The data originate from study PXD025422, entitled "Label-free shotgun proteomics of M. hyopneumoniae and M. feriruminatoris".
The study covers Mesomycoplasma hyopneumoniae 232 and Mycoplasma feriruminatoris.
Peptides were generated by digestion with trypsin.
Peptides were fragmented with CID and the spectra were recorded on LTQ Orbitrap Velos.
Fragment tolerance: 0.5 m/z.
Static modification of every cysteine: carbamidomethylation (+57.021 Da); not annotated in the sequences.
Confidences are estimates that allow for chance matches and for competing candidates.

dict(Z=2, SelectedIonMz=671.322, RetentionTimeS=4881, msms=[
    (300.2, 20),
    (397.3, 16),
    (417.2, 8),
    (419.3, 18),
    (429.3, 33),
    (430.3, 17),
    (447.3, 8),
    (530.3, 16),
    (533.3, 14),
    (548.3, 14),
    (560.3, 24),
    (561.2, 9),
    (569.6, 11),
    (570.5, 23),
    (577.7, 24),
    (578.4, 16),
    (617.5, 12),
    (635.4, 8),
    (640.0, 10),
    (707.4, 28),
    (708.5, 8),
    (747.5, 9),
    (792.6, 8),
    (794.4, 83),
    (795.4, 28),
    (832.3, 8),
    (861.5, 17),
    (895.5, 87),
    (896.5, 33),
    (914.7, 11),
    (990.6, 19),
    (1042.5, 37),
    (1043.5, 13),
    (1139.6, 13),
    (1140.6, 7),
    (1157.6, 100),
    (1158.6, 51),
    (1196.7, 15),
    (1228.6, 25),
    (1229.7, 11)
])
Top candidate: IADFTSFYSYK
Confidence: 99%
PTMs: none
Elemental formula: C65H88N12O19
Matched intensity: 77%
Bond coverage: 8 of 10
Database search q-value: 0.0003
Species: Mesomycoplasma hyopneumoniae
Order not fixed by the main ion series: S9-K11
Annotated peaks: 300.2 [b3] | 397.3 [y3] | 419.3 [a4] | 429.3 [b4-H2O] | 447.3 [b4] | 530.3 [b5-H2O] | 548.3 [b5] | 560.3 [y4] | 561.2 [y4 iso1] | 570.5 [y9-H2O^2+] | 635.4 [b6] | 707.4 [y5] | 708.5 [y5 iso1] | 794.4 [y6] | 795.4 [y6 iso1] | 895.5 [y7] | 896.5 [y7 iso1] | 1042.5 [y8] | 1043.5 [y8 iso1] | 1139.6 [y9-H2O] | 1157.6 [y9] | 1158.6 [y9 iso1] | 1228.6 [y10] | 1229.7 [y10 iso1]